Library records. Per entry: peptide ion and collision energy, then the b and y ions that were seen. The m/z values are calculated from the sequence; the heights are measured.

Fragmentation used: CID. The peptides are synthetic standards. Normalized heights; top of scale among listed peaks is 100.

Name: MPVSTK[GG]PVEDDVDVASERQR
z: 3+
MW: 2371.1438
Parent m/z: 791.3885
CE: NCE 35
                  m/e    Relative intensity                 label
=================================================================
              230.143                     1                  y3++
              303.178                     1                   y2+
              328.169                    32                   b3+
              338.180                     1                  y5++
              373.699                     2                  y6++
              415.201                     4                   b4+
              423.233                    32                  y7++
              459.279                     4                   y3+
              480.746                     3                  y8++
              516.249                     2                   b5+
              530.281                    29                  y9++
              588.321                    24                   y4+
              645.308                    11                 y11++
              657.306                     1                 b11++
              675.353                     1                   y5+
              706.840                     1                 b12++
              709.829                    12                 y12++
              746.390                     2                   y6+
              758.387                    25                   b6+
              759.363                    15                 y13++
              764.353                     2                 b13++
              807.890                   100                 y14++
              845.459                    17                   y7+
              928.958                    24                 y15++
              954.508                     1                   b8+
              960.486                     1                   y8+
              979.482                    28                 y16++
             1059.554                     6                   y9+
             1072.533                    24                 y18++
             1083.550                     1                   b9+
             1099.523                     2                 b19++
             1121.059                    12                 y19++
             1174.581                     5                  y10+
             1198.577                     2                  b10+
             1313.604                     3                  b11+
             1527.700                     3                  b13+

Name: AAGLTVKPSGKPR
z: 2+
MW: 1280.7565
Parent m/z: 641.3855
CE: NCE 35
                  m/e    Relative intensity                 label
=================================================================
              200.103                     3                   b3+
              272.172                    33                   y2+
              313.187                     5                   b4+
              321.203                     2                  b7++
              369.729                    55                  b8++
              385.238                     9                  y7++
              400.267                    14                   y3+
              414.235                    12                   b5+
              434.772                     2                  y8++
              441.756                     3                 b10++
              457.288                    22                   y4+
              485.296                    52                  y9++
              513.303                    29                   b6+
              541.838                    12                 y10++
              544.320                    17                   y5+
              554.330                     7                 b12++
              570.348                    52                 y11++
              605.867                    95                 y12++
              769.468                   100                   y7+
              868.536                    53                   y8+
              969.584                    50                   y9+
             1010.599                     9                  b11+
             1139.690                     2                  y11+

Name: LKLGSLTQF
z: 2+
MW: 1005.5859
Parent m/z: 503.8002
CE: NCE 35
                  m/e    Relative intensity                 label
=================================================================
              166.086                    23                   y1+
              242.186                    48                   b2+
              294.145                    13                   y2+
              355.270                    10                   b3+
              357.231                     3                  b7++
              395.193                    21                   y3+
              412.292                    27                   b4+
              421.261                    22                  b8++
              447.258                     6                  y8++
              595.309                    12                   y5+
              612.408                    27                   b6+
              652.330                    11                   y6+
              713.456                    26                   b7+
              765.414                   100                   y7+
              841.514                    52                   b8+
              893.509                     7                   y8+

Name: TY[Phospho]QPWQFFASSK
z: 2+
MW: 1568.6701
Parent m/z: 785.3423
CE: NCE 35
                  m/e    Relative intensity                 label
=================================================================
              321.177                     4                   y3+
              345.085                    24                   b2+
              392.214                     4                   y4+
              473.143                    34                   b3+
              500.748                     1                  y8++
              539.282                     9                   y5+
              613.304                     7                 y10++
              686.351                    19                   y6+
              756.275                     9                   b5+
              814.409                    16                   y7+
              884.334                     8                   b6+
             1000.489                     4                   y8+
             1031.402                     5                   b7+
             1097.542                   100                   y9+
             1178.471                     4                   b8+
             1225.600                    28                  y10+
             1249.508                     5                   b9+
             1336.540                     1                  b10+

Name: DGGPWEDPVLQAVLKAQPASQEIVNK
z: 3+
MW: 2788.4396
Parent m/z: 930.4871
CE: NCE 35
                  m/e    Relative intensity                 label
=================================================================
              327.130                     2                   b4+
              360.224                     2                   y3+
              409.224                     1                  y7++
              444.743                     2                  y8++
              473.308                     2                   y4+
              493.269                     4                  y9++
              513.209                     6                   b5+
              557.299                     2                 y10++
              592.817                     3                 y11++
              602.351                     2                   y5+
              642.252                    14                   b6+
              656.865                    10                 y12++
              713.407                     9                 y13++
              730.409                     3                   y6+
              757.279                    10                   b7+
              762.941                     6                 y14++
              798.459                    10                 y15++
              803.417                     7                 b15++
              817.441                    12                   y7+
              838.936                    10                 b16++
              854.332                    93                   b8+
              862.489                    10                 y16++
              888.479                     8                   y8+
              902.965                    66                 b17++
              919.031                    14                 y17++
              951.491                     4                 b18++
              953.400                     6                   b9+
              968.565                     6                 y18++
              985.531                    44                   y9+
             1017.091                    75                 y19++
             1030.526                     3                 b20++
             1066.484                     6                  b10+
             1074.605                   100                 y20++
             1094.555                     4                 b21++
             1113.590                    11                  y10+
             1139.126                    55                 y21++
             1159.077                    34                 b22++
             1184.627                    11                  y11+
             1194.543                     7                  b11+
             1215.619                     7                 b23++
             1232.166                    15                 y22++
             1265.580                     7                  b12+
             1280.692                     6                 y23++
             1309.203                     3                 y24++
             1312.722                     1                  y12+
             1322.174                     7                 b25++
             1337.714                     2                 y25++
             1364.648                     4                  b13+
             1425.806                     1                  y13+
             1477.732                     4                  b14+
             1804.923                     1                  b17+

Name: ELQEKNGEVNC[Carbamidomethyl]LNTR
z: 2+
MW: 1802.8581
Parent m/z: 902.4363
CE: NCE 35
                  m/e    Relative intensity                 label
=================================================================
              371.193                     8                   b3+
              390.210                     5                   y3+
              464.722                     3                  b8++
              500.235                     3                   b4+
              503.294                    11                   y4+
              571.278                     2                 b10++
              628.330                     2                   b5+
              651.293                     2                 b11++
              652.822                     6                 y11++
              663.324                    14                   y5+
              707.835                     5                 b12++
              717.344                     6                 y12++
              742.373                     6                   b6+
              777.367                    33                   y6+
              781.373                    24                 y13++
              799.394                     3                   b7+
              837.915                    44                 y14++
              876.436                    62                   y7+
              928.437                     8                   b8+
             1005.478                    13                   y8+
             1027.505                    10                   b9+
             1062.500                    71                   y9+
             1141.548                     5                  b10+
             1176.543                   100                  y10+
             1304.638                     6                  y11+
             1414.663                     5                  b12+
             1433.680                    10                  y12+
             1629.754                     6                  b14+

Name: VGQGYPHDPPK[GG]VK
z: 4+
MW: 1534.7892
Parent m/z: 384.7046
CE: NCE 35
                  m/e    Relative intensity                 label
=================================================================
              147.113                     6                   y1+
              157.097                    13                   b2+
              228.146                     4                 y5+++
              246.181                    24                   y2+
              285.156                    11                   b3+
              293.190                     2                  y4++
              312.175                     1                 y7+++
              342.177                   100                   b4+
              344.526                     3                 y8+++
              370.180                    28                  b7++
              398.880                     2                 y9+++
              399.229                     2                  y6++
              417.888                    10                y10+++
              427.693                    52                  b8++
              430.879                    22                b11+++
              460.574                    59                y11+++
              463.902                    11                b12+++
              467.759                    38                  y7++
              476.220                     6                  b9++
              479.581                    40                y12+++
              488.319                    15                   y3+
              505.241                     6                   b5+
              516.285                    56                  y8++
              524.746                     3                 b10++
              585.372                     6                   y4+
              597.817                     5                  y9++
              626.328                    37                 y10++
              645.815                     3                 b11++
              682.425                    16                   y5+
              690.357                     4                 y11++
              797.452                     1                   y6+
              854.379                     2                   b8+

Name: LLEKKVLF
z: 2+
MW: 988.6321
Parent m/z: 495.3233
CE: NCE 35
                  m/e    Relative intensity                 label
=================================================================
              166.086                    17                   y1+
              227.175                    42                   b2+
              242.660                     5                  b4++
              253.670                     2                  y4++
              279.170                    18                   y2+
              317.718                     1                  y5++
              356.218                    15                   b3+
              378.239                     4                   y3+
              382.239                    26                  y6++
              412.784                    39                  b7++
              438.781                    86                  y7++
              484.313                     3                   b4+
              506.334                    11                   y4+
              612.408                     9                   b5+
              634.429                    41                   y5+
              711.476                    48                   b6+
              763.471                   100                   y6+
              824.560                    31                   b7+
              876.555                     8                   y7+

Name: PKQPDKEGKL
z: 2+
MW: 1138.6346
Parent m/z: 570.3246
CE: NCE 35
                  m/e    Relative intensity                 label
=================================================================
              226.155                    52                   b2+
              260.197                     2                   y2+
              317.218                    14                   y3+
              354.214                    59                   b3+
              446.261                     6                   y4+
              504.777                    85                  b9++
              521.798                    11                  y9++
              574.356                     3                   y5+
              689.383                     3                   y6+
              694.388                     3                   b6+
              786.436                   100                   y7+
              823.431                     9                   b7+
              880.452                     2                   b8+
              914.494                    18                   y8+

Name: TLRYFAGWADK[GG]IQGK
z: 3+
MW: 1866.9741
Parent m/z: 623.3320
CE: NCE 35
                  m/e    Relative intensity                 label
=================================================================
              186.124                     4                  b3++
              204.134                    21                   y2+
              215.139                     2                   b2+
              223.142                     2                  y4++
              332.193                    25                   y3+
              341.190                     2                  b5++
              344.211                    17                  y5++
              371.240                    12                   b3+
              376.708                     5                  b6++
              401.725                    18                  y6++
              405.219                     2                  b7++
              437.243                    28                  y7++
              445.277                    48                   y4+
              498.259                    38                  b8++
              530.283                    33                  y8++
              534.303                    42                   b4+
              558.793                    18                  y9++
              591.291                    18                 b10++
              594.312                    10                 y10++
              667.846                     4                 y11++
              681.372                    23                   b5+
              687.415                    32                   y5+
              712.359                    18                 b11++
              749.378                     6                 y12++
              752.409                    46                   b6+
              768.902                    18                 b12++
              802.442                   100                   y6+
              809.430                    55                   b7+
              827.428                    22                 y13++
              832.931                    64                 b13++
              861.442                    26                 b14++
              873.479                    66                   y7+
              883.970                     2                 y14++
              995.510                    62                   b8+
             1059.558                     3                   y8+
             1066.547                    22                   b9+
             1116.580                     4                   y9+
             1181.574                    12                  b10+